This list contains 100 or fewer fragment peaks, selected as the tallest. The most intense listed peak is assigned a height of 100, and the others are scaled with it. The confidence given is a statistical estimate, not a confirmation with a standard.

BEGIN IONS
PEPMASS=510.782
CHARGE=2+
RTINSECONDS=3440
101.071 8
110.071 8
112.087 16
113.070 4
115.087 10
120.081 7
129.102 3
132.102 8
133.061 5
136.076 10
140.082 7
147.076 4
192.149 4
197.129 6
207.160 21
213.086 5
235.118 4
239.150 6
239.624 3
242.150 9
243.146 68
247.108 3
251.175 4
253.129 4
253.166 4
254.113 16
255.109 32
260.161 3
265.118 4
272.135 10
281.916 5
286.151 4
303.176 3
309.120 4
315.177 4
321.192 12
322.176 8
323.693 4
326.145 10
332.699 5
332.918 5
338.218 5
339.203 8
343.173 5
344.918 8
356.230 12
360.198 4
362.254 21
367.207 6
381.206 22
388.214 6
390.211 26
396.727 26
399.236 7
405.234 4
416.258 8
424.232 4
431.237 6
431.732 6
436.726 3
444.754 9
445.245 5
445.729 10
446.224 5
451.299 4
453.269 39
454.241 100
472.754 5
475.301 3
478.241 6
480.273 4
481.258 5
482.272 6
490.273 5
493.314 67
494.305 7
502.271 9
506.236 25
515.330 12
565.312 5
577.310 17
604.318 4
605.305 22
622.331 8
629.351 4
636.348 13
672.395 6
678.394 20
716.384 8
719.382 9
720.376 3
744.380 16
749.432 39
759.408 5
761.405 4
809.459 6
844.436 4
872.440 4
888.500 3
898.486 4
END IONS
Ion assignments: 132.102 y1+ +L | 260.161 y2+ +Q | 416.258 y3+ +R | 515.330 y4+ +V | 678.394 y5+ +Y | 749.432 y6+ +A | 453.269 y7++ +R | 272.135 b2+ +DR | 343.173 b3+ +A | 506.236 b4+ +Y | 605.305 b5+ +V | 761.405 b6+ +R | 381.206 b6++ | 242.150 y2-H2O+ | 399.236 y3-NH3+ | 888.500 y7-NH3+ | 444.754 y7-NH3++ | 255.109 b2-NH3+ | 326.145 b3-NH3+ | 744.380 b6-NH3+ | 872.440 b7-NH3+ | 436.726 b7-NH3++ | 315.177 a3+ | 478.241 a4+ | 577.310 a5+ | 502.271 precursor-NH3++ | 101.071 Imm-Q | 112.087 Imm-R-NH3 | 136.076 Imm-Y
First choice: DRAYVRQL
How sure: 99%
Mods: none | Calculated monoisotopic mass: 1019.5512 Da | Explained intensity: 35% | Bonds covered: 7 of 7 | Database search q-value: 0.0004 | Protein: Protein transport protein Sec24C (SEC24C, P53992) | Position in protein: 927-934 | Observed mass: 1019.549 Da

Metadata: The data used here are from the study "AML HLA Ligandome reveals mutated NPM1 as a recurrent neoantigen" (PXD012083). The sample was sourced from Homo sapiens. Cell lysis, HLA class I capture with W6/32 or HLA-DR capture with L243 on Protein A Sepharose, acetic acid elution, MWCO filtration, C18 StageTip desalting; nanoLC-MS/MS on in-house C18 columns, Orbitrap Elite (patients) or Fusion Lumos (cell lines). Sample conditions: material: peripheral blood mononuclear cells; clinical group: acute myeloid leukemia; extract: HLA-bound peptides (immunoprecipitation). The analysis was done without digesting the sample with a protease. Fragment ions were generated by HCD.